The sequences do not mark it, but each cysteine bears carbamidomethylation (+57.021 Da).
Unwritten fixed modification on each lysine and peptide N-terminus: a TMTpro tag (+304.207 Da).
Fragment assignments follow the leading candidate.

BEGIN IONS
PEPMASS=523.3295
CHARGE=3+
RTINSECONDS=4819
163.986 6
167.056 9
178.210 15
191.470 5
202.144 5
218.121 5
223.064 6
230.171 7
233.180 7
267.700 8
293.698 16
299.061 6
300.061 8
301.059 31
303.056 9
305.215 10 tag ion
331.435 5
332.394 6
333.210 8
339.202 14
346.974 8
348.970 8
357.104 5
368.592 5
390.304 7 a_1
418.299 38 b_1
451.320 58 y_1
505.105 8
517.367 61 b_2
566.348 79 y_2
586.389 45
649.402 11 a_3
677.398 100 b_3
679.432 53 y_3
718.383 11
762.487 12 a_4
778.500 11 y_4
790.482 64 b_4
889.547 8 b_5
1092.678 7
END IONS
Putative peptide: IVCLVLDK
Certainty: near certain, 99%
Mods: only the fixed ones; Bond coverage: 7 of 7; Residues the ladder does not order: none

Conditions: organism=Mus musculus. The study tests whether alpha-lipoic acid (LA) mitigates copper overload in mouse 3T3-L1 preadipocytes lacking the copper transporter Atp7a, comparing it with the copper chelator bathocuproinedisulfonate (BCS). Wild type and Atp7a knockout cells were treated with or without LA or BCS for 10 days, and their proteomes were compared by TMT-labelled and DIA proteomics. Sample details: strain: 3T3-L1; material: preadipocytes; method: TMTpro labelling, no fractionation. The protease used was trypsin. Fragmented by HCD.